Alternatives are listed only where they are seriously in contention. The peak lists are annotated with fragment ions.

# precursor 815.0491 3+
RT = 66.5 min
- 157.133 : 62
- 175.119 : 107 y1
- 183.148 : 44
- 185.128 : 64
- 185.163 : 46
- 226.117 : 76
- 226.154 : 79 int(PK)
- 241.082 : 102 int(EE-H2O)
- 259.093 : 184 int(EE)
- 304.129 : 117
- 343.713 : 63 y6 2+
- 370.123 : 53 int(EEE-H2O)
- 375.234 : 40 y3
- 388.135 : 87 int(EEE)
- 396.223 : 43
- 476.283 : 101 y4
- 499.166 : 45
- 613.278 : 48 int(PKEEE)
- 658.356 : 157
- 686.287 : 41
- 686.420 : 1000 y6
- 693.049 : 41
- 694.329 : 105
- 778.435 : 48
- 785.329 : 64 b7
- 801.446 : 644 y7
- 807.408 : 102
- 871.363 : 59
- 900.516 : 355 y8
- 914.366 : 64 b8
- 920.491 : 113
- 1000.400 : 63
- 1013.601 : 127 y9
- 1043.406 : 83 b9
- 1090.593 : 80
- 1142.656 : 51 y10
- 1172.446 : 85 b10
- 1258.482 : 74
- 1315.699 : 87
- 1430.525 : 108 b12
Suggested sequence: GDPKEEEEEEEELVDPLTTVR
Posterior probability: 0.99
Formula: C102H163N25O44 | Precursor error: -1.3 ppm | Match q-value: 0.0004 | Protein match: Cytochrome b-c1 complex subunit 6, mitochondrial (UQCRH, P00126) | Species: Bos taurus | Measured neutral mass: 2442.125 Da

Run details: Species of origin: Bos taurus. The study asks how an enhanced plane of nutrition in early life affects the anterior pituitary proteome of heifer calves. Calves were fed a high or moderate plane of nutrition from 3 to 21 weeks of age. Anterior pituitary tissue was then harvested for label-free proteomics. Frozen pituitary tissue was bead-homogenised and the protein extracted, then digested with the PreOmics iST kit. Label-free LC-MS/MS used an M-Class UPLC coupled to a Q Exactive HF-X in random order. Proteins were quantified with MaxQuant. Recorded for this sample: material: anterior pituitary; treatment: high plane of nutrition; time: 21 weeks of age. The peptides result from digestion with trypsin. Acquired with HCD fragmentation.